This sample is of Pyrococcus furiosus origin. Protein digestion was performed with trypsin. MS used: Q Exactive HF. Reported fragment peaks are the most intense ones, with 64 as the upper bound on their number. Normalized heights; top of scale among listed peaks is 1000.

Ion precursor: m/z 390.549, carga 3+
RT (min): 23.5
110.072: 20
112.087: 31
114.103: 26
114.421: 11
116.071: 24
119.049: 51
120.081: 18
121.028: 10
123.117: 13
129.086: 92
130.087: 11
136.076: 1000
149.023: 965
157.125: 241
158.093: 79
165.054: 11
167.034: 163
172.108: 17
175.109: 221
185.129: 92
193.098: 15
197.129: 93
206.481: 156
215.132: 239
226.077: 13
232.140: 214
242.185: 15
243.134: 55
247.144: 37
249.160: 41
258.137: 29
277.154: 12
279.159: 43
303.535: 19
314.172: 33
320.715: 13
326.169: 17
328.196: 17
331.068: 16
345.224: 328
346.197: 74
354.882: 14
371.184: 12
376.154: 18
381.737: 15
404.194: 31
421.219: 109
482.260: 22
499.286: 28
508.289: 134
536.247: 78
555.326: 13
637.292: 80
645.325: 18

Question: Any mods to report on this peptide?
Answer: Modifications to report: none.

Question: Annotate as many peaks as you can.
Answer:
232.140 → y2 +GR
345.224 → y3 +I
508.289 → y4 +Y
242.185 → b2 +KL
499.286 → b4 +EQ
158.093 → y1-NH3
328.196 → y3-NH3
482.260 → b4-NH3
645.325 → b5-NH3
112.087 → Imm-R-NH3
136.076 → Imm-Y

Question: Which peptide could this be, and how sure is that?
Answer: KLEQYYIGR [99%]

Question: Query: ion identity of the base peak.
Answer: m/z 136.076 is Imm-Y: the immonium ion of tyrosine.

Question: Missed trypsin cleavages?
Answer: Missed cleavages: 1; C-terminal to K1.